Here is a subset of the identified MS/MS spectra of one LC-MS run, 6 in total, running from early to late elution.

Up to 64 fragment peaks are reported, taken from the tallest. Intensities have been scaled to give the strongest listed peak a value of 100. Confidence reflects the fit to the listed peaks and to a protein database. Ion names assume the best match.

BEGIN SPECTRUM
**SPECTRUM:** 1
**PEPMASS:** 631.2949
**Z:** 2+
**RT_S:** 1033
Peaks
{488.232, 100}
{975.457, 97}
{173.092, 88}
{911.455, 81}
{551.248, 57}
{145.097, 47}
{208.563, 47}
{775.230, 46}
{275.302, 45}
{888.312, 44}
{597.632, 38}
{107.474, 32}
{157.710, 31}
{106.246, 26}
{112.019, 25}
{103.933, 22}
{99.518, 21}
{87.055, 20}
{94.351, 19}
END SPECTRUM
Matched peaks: 87.06 -> N immonium; 145.10 -> a2; 173.09 -> b2; 488.23 -> y8++; 551.25 -> y4; 911.46 -> y8-CH4SO; 975.46 -> y8
Leading candidate: TANPQQAEQM[+15.9949]K
Chance of being right: 90%

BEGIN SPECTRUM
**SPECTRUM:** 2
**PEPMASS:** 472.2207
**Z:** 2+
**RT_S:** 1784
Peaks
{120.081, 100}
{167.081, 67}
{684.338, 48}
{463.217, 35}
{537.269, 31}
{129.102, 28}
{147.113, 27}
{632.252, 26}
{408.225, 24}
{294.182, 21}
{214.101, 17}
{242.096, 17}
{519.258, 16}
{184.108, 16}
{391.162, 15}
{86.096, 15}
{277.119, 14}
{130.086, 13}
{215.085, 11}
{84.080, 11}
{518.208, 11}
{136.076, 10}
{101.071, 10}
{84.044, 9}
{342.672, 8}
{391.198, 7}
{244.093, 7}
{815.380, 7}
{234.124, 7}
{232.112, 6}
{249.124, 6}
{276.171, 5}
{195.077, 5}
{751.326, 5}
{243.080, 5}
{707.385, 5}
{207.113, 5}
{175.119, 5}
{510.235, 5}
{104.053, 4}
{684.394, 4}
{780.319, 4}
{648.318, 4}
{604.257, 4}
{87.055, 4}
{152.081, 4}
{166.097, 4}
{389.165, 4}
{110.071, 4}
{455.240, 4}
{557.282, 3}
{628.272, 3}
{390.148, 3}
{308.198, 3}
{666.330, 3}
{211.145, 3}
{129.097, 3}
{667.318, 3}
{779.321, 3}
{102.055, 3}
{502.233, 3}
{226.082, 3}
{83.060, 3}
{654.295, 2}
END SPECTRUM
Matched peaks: 84.04 -> E-H2O immonium; 84.08 -> K-NH3 immonium; 87.06 -> N immonium; 101.07 -> a1; 102.06 -> E immonium; 104.05 -> M immonium; 120.08 -> F immonium; 129.10 -> y1-H2O; 130.09 -> y1-NH3; 147.11 -> y1; 226.08 -> internal-EN-H2O; 232.11 -> a2; 242.10 -> b2-H2O; 243.08 -> b2-NH3; 244.09 -> internal-EN; 249.12 -> internal-FE-CO; 276.17 -> y2-H2O; 277.12 -> internal-FE; 294.18 -> y2; 342.67 -> y5++; 389.17 -> b3-H2O; 390.15 -> b3-NH3; 391.16 -> internal-FEN; 391.20 -> y3-NH3; 408.23 -> y3; 463.22 -> precursor-H2O++; 518.21 -> b4-H2O; 519.26 -> y4-H2O; 537.27 -> y4; 632.25 -> b5-H2O; 666.33 -> y5-H2O; 667.32 -> y5-NH3; 684.34 -> y5; 779.32 -> b6-H2O; 815.38 -> y6
Leading candidate: QMFENFK
Chance of being right: 99%

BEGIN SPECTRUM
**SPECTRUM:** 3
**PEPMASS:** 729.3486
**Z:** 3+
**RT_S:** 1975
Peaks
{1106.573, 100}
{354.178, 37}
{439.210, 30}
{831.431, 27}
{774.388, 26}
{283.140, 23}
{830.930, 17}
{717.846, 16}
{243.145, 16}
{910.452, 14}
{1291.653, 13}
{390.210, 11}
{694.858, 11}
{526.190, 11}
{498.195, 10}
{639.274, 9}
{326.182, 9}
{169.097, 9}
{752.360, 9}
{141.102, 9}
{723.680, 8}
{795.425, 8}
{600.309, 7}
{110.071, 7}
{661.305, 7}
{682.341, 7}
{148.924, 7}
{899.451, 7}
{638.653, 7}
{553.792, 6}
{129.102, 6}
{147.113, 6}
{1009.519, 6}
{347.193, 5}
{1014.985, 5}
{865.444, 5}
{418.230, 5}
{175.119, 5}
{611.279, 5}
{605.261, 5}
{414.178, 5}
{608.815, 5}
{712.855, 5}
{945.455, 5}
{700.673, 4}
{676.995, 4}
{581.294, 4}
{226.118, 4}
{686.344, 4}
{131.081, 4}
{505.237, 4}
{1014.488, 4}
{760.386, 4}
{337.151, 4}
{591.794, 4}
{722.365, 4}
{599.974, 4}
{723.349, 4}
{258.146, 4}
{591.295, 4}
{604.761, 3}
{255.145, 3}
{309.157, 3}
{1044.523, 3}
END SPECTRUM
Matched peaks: 110.07 -> H immonium; 131.08 -> a2; 175.12 -> y1; 390.21 -> y3; 439.21 -> y7++; 498.20 -> a5; 505.24 -> y4; 526.19 -> b5; 604.76 -> y10++; 605.26 -> y10++ isotope; 611.28 -> a6; 639.27 -> b6; 661.31 -> y11++; 717.85 -> y12++; 723.35 -> precursor-H2O+++; 723.68 -> precursor-NH3+++; 752.36 -> b7; 774.39 -> y13++; 830.93 -> y14++; 831.43 -> y14++ isotope; 865.44 -> b8; 899.45 -> y15++; 1014.49 -> y17++; 1014.99 -> y17++ isotope
Leading candidate: SADDHLLLLSEDTRDDSQR
Chance of being right: 99%

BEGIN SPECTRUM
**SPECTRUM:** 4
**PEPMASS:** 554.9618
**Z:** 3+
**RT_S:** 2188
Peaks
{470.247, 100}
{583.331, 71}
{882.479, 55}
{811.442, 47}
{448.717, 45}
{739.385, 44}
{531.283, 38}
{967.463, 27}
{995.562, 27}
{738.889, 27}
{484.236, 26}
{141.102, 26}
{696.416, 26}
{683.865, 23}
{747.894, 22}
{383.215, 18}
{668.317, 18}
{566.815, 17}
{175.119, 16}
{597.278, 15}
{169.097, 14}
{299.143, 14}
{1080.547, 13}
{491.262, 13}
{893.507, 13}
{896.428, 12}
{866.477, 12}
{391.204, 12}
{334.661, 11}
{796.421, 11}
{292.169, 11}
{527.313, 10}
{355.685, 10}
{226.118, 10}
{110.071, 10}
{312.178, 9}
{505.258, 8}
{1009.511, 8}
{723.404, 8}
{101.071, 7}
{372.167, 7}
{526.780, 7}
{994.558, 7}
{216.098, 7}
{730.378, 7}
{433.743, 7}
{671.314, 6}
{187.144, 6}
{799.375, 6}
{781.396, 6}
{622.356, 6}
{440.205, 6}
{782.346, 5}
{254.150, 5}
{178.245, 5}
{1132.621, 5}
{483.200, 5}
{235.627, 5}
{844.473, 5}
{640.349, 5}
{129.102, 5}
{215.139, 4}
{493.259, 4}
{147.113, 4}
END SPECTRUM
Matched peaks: 101.07 -> Q immonium; 110.07 -> H immonium; 141.10 -> a2; 169.10 -> b2; 175.12 -> y1; 216.10 -> internal-QS; 226.12 -> internal-PQ; 235.63 -> y4++; 292.17 -> y5++; 312.18 -> y2; 334.66 -> b6++; 372.17 -> internal-SFH; 383.22 -> y3; 391.20 -> b7++; 470.25 -> y4; 484.24 -> b9++; 531.28 -> y14+++; 566.82 -> y10++; 583.33 -> y5; 597.28 -> internal-PQSFH; 640.35 -> y11++; 668.32 -> b6; 683.87 -> y12++; 696.42 -> y6; 738.89 -> y13-H2O++; 739.39 -> y13-NH3++; 747.89 -> y13++; 781.40 -> b7; 796.42 -> y14++; 811.44 -> y7; 882.48 -> y8; 967.46 -> b9; 995.56 -> y9; 1080.55 -> b10; 1132.62 -> y10
Leading candidate: APQSFHLADILSAHR
Chance of being right: 99%
Likely co-fragmented peptide: ITGLTTAGVFK, 2+, precursor 554.32. Ions: 147.11 -> y1; 215.14 -> b2; 622.36 -> y6; 723.40 -> y7; 893.51 -> y9; 994.56 -> y10

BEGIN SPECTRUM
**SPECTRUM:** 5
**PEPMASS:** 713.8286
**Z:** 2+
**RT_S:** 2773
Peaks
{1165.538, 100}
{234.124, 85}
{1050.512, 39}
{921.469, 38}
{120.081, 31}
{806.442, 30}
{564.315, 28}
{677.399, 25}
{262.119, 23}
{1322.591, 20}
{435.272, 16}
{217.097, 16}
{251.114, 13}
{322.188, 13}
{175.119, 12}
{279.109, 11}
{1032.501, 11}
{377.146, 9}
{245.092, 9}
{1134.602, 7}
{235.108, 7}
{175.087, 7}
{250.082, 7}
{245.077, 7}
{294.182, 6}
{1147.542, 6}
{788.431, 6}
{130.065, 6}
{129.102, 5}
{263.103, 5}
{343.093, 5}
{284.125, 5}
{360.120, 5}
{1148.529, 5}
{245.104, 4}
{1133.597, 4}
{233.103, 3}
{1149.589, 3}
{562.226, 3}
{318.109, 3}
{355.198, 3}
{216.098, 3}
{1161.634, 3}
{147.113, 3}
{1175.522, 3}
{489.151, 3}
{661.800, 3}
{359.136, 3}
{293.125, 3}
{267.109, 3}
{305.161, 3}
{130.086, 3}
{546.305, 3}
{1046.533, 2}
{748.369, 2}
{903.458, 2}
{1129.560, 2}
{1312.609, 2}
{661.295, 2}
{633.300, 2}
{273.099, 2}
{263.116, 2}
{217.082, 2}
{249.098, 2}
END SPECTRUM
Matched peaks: 120.08 -> F immonium; 175.12 -> y1; 217.08 -> internal-DE-CO; 234.12 -> a2; 235.11 -> internal-FD-CO; 245.08 -> internal-DE; 245.09 -> b2-NH3; 262.12 -> b2; 263.10 -> internal-FD; 305.16 -> y2-NH3; 322.19 -> y2; 359.14 -> b3-H2O; 360.12 -> b3-NH3; 377.15 -> b3; 435.27 -> y3; 546.31 -> y4-H2O; 564.32 -> y4; 677.40 -> y5; 788.43 -> y6-H2O; 806.44 -> y6; 903.46 -> y7-H2O; 921.47 -> y7; 1032.50 -> y8-H2O; 1050.51 -> y8; 1165.54 -> y9; 1312.61 -> y10
Leading candidate: NFDEDEIELFR
Chance of being right: 99%

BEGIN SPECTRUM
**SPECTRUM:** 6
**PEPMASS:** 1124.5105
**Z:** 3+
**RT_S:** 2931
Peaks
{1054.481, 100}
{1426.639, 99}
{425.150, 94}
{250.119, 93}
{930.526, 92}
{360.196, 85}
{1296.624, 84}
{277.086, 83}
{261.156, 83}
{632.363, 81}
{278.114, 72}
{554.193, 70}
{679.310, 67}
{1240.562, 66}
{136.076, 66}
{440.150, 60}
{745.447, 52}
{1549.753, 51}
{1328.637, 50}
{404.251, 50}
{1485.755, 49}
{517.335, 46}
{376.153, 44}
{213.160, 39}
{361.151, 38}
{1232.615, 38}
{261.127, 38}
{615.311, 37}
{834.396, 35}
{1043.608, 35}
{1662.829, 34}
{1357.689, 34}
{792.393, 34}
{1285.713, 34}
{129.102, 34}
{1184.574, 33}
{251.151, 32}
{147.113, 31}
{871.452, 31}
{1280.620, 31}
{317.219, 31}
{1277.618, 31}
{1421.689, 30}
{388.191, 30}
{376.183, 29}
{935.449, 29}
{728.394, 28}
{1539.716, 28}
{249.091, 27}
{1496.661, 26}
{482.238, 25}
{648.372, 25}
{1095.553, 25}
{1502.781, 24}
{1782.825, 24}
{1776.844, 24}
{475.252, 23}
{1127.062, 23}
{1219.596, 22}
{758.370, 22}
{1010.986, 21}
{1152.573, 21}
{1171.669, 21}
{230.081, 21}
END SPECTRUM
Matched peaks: 129.10 -> y1-H2O; 136.08 -> Y immonium; 147.11 -> y1; 250.12 -> a2; 261.16 -> y2; 278.11 -> b2; 361.15 -> b3-CH4SO; 376.18 -> y3; 388.19 -> y7-NH3++; 425.15 -> b3; 440.15 -> internal-YM[+15.9949]E; 475.25 -> y4; 554.19 -> b4; 615.31 -> y6-CH4SO; 679.31 -> y6; 728.39 -> y7-CH4SO; 792.39 -> y7; 1127.06 -> y22++; 1152.57 -> y23-CH4SO++; 1184.57 -> y23++; 1357.69 -> y13-CH4SO; 1421.69 -> y13; 1485.76 -> y15-CH4SO; 1549.75 -> y15; 1662.83 -> y16; 1776.84 -> y17-NH3
Leading candidate: NYM[+15.9949]EYTWDGSTLTMLGAGSKDEILGM[+15.9949]VDNK
Chance of being right: 99%

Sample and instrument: The sample was taken from Prevotella intermedia ATCC 25611 = DSM 20706. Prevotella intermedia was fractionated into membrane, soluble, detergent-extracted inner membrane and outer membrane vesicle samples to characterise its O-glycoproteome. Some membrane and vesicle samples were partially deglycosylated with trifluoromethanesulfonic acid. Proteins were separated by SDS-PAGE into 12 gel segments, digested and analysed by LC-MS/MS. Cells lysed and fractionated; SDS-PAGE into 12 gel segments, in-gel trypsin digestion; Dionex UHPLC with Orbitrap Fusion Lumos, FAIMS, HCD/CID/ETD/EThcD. Sample details: strain: ATCC 25611. Protein digestion was performed with trypsin. The experiment used Orbitrap Fusion Lumos as its mass spectrometer.